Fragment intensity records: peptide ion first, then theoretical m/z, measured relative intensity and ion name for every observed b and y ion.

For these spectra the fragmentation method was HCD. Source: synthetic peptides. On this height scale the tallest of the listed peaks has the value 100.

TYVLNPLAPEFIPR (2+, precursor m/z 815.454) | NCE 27
265.12 (I=59) <b2>
272.17 (I=14) <y2>
364.19 (I=65) <b3>
385.26 (I=4) <y3>
477.27 (I=14) <b4>
520.30 (I=20) <y9(2+)>
532.32 (I=3) <y4>
577.32 (I=6) <y10(2+)>
591.31 (I=11) <b5>
688.37 (I=2) <b6>
758.42 (I=52) <y6>
801.45 (I=1) <b7>
829.46 (I=16) <y7>
872.49 (I=4) <b8>
942.54 (I=6) <y8>
1039.59 (I=100) <y9>
1153.64 (I=28) <y10>
1266.72 (I=12) <y11>
1365.79 (I=2) <y12>

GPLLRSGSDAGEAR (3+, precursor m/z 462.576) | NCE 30
155.08 (I=22) <b2>
175.12 (I=4) <y1>
246.16 (I=18) <y2>
252.13 (I=1) <y5(2+)>
268.17 (I=4) <b3>
375.20 (I=3) <y3>
432.22 (I=23) <y4>
442.24 (I=2) <b9(2+)>
503.26 (I=28) <y5>
559.78 (I=69) <y11(2+)>
616.32 (I=100) <y12(2+)>
618.28 (I=6) <y6>
664.85 (I=2) <y13(2+)>
681.40 (I=2) <b7>
705.32 (I=1) <y7>
762.34 (I=1) <y8>
849.37 (I=4) <y9>
883.46 (I=5) <b9>

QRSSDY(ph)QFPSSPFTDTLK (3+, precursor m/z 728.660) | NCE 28
147.11 (I=6) <y1>
260.20 (I=2) <y2>
361.24 (I=4) <y3>
409.15 (I=11) <b6(2+)>
411.22 (I=14) <y7(2+)>
454.74 (I=6) <y8(2+)>
473.18 (I=28) <b7(2+)>
476.27 (I=2) <y4>
546.71 (I=6) <b8(2+)>
546.78 (I=72) <y10(2+)>
574.26 (I=9) <b5>
577.32 (I=6) <y5>
620.32 (I=11) <y11(2+)>
724.39 (I=5) <y6>
817.29 (I=12) <b6>
821.44 (I=51) <y7>
908.47 (I=26) <y8>
945.35 (I=27) <b7>
995.50 (I=31) <y9>
1092.56 (I=100) <y10>
1239.63 (I=6) <y11>

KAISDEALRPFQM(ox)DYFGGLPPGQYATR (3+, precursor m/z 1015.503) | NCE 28
175.12 (I=7) <y1>
200.14 (I=3) <b2>
313.22 (I=8) <b3>
347.20 (I=2) <y3>
396.70 (I=3) <y7(2+)>
445.23 (I=54) <y8(2+)>
510.27 (I=3) <y4>
515.28 (I=3) <b5>
695.35 (I=3) <y6>
715.36 (I=3) <b7>
792.40 (I=14) <y7>
809.90 (I=8) <b14(2+)>
828.45 (I=3) <b8>
889.45 (I=100) <y8>
891.43 (I=15) <b15(2+)>
964.96 (I=8) <b16(2+)>
984.55 (I=7) <b9>
993.47 (I=5) <b17(2+)>
1002.54 (I=5) <y9>
1021.99 (I=7) <b18(2+)>
1030.98 (I=3) <y18(2+)>
1059.56 (I=7) <y10>
1078.53 (I=36) <b19(2+)>
1109.03 (I=3) <y19(2+)>
1116.58 (I=22) <y11>
1127.05 (I=3) <b20(2+)>
1165.57 (I=3) <y20(2+)>
1201.09 (I=5) <y21(2+)>
1263.65 (I=10) <y12>
1265.61 (I=7) <y22(2+)>
1323.13 (I=5) <y23(2+)>
1366.64 (I=10) <y24(2+)>
1423.18 (I=8) <y25(2+)>
1426.71 (I=10) <y13>
1458.70 (I=10) <y26(2+)>

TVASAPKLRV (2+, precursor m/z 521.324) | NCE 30
118.09 (I=5) <y1>
201.12 (I=55) <b2>
272.16 (I=13) <b3>
274.19 (I=2) <y2>
306.71 (I=8) <y5(2+)>
342.23 (I=5) <y6(2+)>
359.19 (I=5) <b4>
385.75 (I=12) <y7(2+)>
421.27 (I=67) <y8(2+)>
430.23 (I=3) <b5>
462.78 (I=4) <b9(2+)>
470.80 (I=14) <y9(2+)>
612.42 (I=56) <y5>
683.46 (I=15) <y6>
770.49 (I=33) <y7>
841.53 (I=100) <y8>

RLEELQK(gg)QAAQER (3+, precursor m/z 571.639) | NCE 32
175.12 (I=10) <y1>
270.19 (I=2) <b2>
304.16 (I=8) <y2>
321.18 (I=2) <b5(2+)>
385.21 (I=1) <b6(2+)>
399.24 (I=8) <b3>
432.22 (I=13) <y3>
472.75 (I=11) <y7(2+)>
503.26 (I=48) <y4>
506.28 (I=12) <b7(2+)>
528.28 (I=57) <b4>
570.31 (I=3) <b8(2+)>
574.29 (I=100) <y5>
605.83 (I=3) <b9(2+)>
641.36 (I=44) <b5>
702.35 (I=80) <y6>
769.42 (I=79) <b6>
944.49 (I=27) <y7>
1011.56 (I=7) <b7>
1072.55 (I=4) <y8>

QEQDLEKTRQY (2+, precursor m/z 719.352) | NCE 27
258.11 (I=44) <b2>
310.14 (I=11) <y2>
386.17 (I=11) <b3>
466.24 (I=33) <y3>
469.26 (I=22) <y7(2+)>
501.19 (I=22) <b4>
564.79 (I=22) <b9(2+)>
567.29 (I=78) <y4>
590.80 (I=89) <y9(2+)>
614.28 (I=11) <b5>
628.82 (I=56) <b10(2+)>
655.32 (I=33) <y10(2+)>
695.38 (I=100) <y5>
743.32 (I=22) <b6>
824.43 (I=78) <y6>
937.51 (I=56) <y7>
1052.54 (I=56) <y8>
1128.56 (I=22) <b9>
1180.60 (I=56) <y9>

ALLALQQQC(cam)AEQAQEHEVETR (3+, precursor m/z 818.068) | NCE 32
175.12 (I=12) <y1>
185.13 (I=89) <b2>
276.17 (I=41) <y2>
298.21 (I=100) <b3>
369.25 (I=71) <b4>
385.69 (I=4) <y6(2+)>
405.21 (I=26) <y3>
450.21 (I=2) <y7(2+)>
482.33 (I=12) <b5>
504.28 (I=27) <y4>
514.24 (I=2) <y8(2+)>
549.76 (I=8) <y9(2+)>
610.39 (I=4) <b6>
613.79 (I=8) <y10(2+)>
633.32 (I=25) <y5>
678.31 (I=12) <y11(2+)>
713.83 (I=15) <y12(2+)>
738.45 (I=2) <b7>
770.38 (I=35) <y6>
793.85 (I=30) <y13(2+)>
857.88 (I=18) <y14(2+)>
899.42 (I=24) <y7>
921.91 (I=22) <y15(2+)>
985.93 (I=21) <y16(2+)>
1027.48 (I=26) <y8>
1042.48 (I=22) <y17(2+)>
1078.00 (I=19) <y18(2+)>
1098.52 (I=32) <y9>
1134.54 (I=7) <y19(2+)>
1226.58 (I=20) <y10>
1355.62 (I=15) <y11>
1426.66 (I=14) <y12>
1586.69 (I=12) <y13>
1714.74 (I=3) <y14>
1842.80 (I=1) <y15>

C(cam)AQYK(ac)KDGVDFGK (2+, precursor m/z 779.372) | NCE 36
147.11 (I=34) <y1>
204.13 (I=67) <y2>
232.08 (I=56) <b2>
351.20 (I=100) <y3>
360.13 (I=66) <b3>
466.23 (I=40) <y4>
523.20 (I=11) <b4>
622.32 (I=36) <y6>
737.35 (I=32) <y7>
865.44 (I=39) <y8>
1035.55 (I=30) <y9>
1198.61 (I=32) <y10>

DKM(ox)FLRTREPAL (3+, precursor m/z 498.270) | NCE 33
132.10 (I=36) <y1>
203.14 (I=7) <y2>
244.13 (I=24) <b2>
300.19 (I=12) <y3>
391.16 (I=2) <b3>
421.75 (I=9) <y7(2+)>
478.29 (I=16) <y8(2+)>
551.82 (I=64) <y9(2+)>
585.34 (I=5) <y5>
597.31 (I=3) <b9(2+)>
625.34 (I=100) <y10(2+)>
681.35 (I=10) <b11(2+)>
686.38 (I=5) <y6>
689.39 (I=5) <y11(2+)>

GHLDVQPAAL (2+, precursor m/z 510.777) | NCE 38
132.10 (I=23) <y1>
195.09 (I=29) <b2>
203.14 (I=19) <y2>
261.64 (I=2) <b5(2+)>
308.17 (I=18) <b3>
325.67 (I=16) <b6(2+)>
371.23 (I=8) <y4>
374.19 (I=5) <b7(2+)>
423.20 (I=36) <b4>
522.27 (I=51) <b5>
650.33 (I=100) <b6>
818.42 (I=4) <b8>

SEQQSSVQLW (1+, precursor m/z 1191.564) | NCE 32
205.10 (I=38) <y1>
217.08 (I=51) <b2>
318.18 (I=26) <y2>
345.14 (I=100) <b3>
446.24 (I=9) <y3>
473.20 (I=85) <b4>
560.23 (I=61) <b5>
647.26 (I=24) <b6>
746.33 (I=29) <b7>
874.39 (I=17) <b8>
987.47 (I=12) <b9>